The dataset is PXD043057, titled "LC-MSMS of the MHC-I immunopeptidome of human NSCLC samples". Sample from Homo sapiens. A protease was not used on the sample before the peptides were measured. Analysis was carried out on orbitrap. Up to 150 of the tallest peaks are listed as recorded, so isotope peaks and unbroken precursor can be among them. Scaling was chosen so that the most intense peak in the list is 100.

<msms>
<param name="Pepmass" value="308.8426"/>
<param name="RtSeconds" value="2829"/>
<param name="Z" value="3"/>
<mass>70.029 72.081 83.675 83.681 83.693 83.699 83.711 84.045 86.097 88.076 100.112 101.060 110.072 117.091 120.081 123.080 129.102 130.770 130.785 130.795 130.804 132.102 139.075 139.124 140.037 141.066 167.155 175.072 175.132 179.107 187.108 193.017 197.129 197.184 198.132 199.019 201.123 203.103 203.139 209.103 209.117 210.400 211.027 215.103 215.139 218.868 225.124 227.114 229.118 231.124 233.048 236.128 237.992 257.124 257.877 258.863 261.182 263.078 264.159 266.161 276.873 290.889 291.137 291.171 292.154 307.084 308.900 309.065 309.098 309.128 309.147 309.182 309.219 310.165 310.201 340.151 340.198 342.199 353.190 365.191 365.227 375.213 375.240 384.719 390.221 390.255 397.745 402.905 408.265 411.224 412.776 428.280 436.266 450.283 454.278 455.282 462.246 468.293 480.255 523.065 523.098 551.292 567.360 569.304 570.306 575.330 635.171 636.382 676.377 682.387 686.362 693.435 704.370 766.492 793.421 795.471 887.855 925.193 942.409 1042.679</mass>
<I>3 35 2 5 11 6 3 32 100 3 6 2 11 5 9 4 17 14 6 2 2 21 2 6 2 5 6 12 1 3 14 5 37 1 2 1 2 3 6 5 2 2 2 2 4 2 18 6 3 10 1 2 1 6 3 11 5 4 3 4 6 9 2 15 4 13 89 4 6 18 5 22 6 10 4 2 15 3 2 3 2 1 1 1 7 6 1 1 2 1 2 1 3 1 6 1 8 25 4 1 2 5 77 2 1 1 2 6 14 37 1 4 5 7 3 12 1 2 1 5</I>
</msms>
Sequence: ELDVKHAL - very high, 99%
Modified residues: none
Intensity explained: 44%
Bond coverage: 7 of 7
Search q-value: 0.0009
Protein: Structural maintenance of chromosomes protein 6 (SMC6, Q96SB8)
Ion assignments:
72.081 → V immonium
84.045 → E-H2O immonium
86.097 → L/I immonium
110.072 → H immonium
132.102 → y1
187.108 → int(DV-CO)
201.123 → int(LD-CO)
203.139 → y2
209.103 → int(HA)
215.103 → int(DV)
215.139 → a2
225.124 → b2-H2O
229.118 → int(LD)
266.161 → int(KH)
340.151 → b3-H2O
340.198 → y3
365.227 → int(VKH)
436.266 → int(VKHA)
450.283 → y4-H2O
468.293 → y4
480.255 → int(DVKH)
567.360 → y5
682.387 → y6
704.370 → b6-H2O
793.421 → b7
795.471 → y7